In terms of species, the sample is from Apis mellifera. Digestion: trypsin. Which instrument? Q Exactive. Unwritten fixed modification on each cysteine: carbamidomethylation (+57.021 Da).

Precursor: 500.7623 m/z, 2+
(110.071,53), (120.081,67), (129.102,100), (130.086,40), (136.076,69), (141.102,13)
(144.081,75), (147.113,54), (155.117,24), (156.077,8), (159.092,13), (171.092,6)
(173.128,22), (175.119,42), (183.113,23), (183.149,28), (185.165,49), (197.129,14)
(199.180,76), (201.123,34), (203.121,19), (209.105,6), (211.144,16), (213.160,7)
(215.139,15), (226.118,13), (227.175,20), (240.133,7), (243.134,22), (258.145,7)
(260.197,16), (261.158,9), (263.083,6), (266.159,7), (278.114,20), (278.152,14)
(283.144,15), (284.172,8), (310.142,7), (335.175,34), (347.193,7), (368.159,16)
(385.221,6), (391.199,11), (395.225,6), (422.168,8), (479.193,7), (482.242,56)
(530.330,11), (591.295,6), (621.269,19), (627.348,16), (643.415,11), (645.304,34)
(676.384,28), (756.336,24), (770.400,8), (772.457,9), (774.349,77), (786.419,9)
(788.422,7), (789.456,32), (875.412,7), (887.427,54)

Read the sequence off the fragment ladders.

With m/z 500.7623 and charge 2+, the precursor has a neutral mass of 999.510 Da.

y series from the C-terminal end, starting value H2O + H+ (19.018):
y1 147.113: +128.095 = K
y2 278.152: +131.039 = M
y3 335.175: +57.023 = G
y4 482.242: +147.067 = F
y5 645.304: +163.062 = Y
y6 774.349: +129.045 = E
y7 887.427: +113.078 = L/I
Between the last y ion and the whole peptide (MH+): 113.09 = L/I

Sequence matched: ILEYFGMK (theoretical mass 999.510 Da). Telling L from I takes more than these masses.

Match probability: 99%
Annotation: 120.081 (immonium F), 129.102 (y1-H2O), 130.086 (y1-NH3), 136.076 (immonium Y), 147.113 (y1), 199.180 (a2), 227.175 (b2), 278.152 (y2), 335.175 (y3), 368.159 (int YFG), 482.242 (y4), 645.304 (y5), 756.336 (y6-H2O), 774.349 (y6), 887.427 (y7)